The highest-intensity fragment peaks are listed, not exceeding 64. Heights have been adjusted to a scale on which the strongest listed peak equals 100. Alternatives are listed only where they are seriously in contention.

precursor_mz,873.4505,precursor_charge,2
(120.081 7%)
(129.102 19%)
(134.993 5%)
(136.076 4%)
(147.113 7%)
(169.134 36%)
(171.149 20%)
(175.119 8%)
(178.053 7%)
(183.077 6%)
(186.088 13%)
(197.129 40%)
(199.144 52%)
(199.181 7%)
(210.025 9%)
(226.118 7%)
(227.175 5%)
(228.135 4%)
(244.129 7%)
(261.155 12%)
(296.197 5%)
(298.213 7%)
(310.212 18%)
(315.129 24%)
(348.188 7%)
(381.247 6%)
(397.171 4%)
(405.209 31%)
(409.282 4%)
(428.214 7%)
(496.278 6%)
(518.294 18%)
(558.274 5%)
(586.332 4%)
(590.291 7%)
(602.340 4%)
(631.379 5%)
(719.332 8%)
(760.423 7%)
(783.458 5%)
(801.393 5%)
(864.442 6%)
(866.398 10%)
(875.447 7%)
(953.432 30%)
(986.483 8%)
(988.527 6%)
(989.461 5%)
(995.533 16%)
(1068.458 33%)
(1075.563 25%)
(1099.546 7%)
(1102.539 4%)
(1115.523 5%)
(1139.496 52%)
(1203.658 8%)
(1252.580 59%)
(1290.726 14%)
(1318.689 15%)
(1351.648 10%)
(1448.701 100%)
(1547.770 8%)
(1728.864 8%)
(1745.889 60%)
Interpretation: [Acetyl]-SANLDKSLDEIIGSNK
Confidence: firm
Alternatives: none close
Mods: acetylation on the N-terminus
Molecular formula: C73H124N20O29
Monoisotopic mass: 1744.8843 Da
Error: +1.2 ppm
Share of listed intensity explained: 31%
Bond coverage: 13 of 15
Source protein: RNA annealing protein YRA1 (YRA1, Q12159)
Measured neutral mass: 1744.886 Da
Peaks accounted for:
1745.889  prec
405.209  y4
1075.563  y10
315.129  b3
129.102  y1-H2O
518.294  y5
1318.689  y12
261.155  y2
1203.658  y11
986.483  b9
348.188  y3
147.113  y1
760.423  y7
428.214  b4
244.129  y2-NH3
875.447  y8
183.077  b2-H2O
864.442  prec-H2O^2
988.527  y9
1115.523  b10
631.379  y6
602.340  y11^2

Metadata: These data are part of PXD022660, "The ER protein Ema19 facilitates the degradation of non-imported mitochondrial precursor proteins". Species in the dataset: Chlamydomonas reinhardtii and Saccharomyces cerevisiae. Peptides were generated by digestion with trypsin. MS/MS acquired on Q Exactive HF. Charge deconvolution was applied to those fragments whose charge was readable.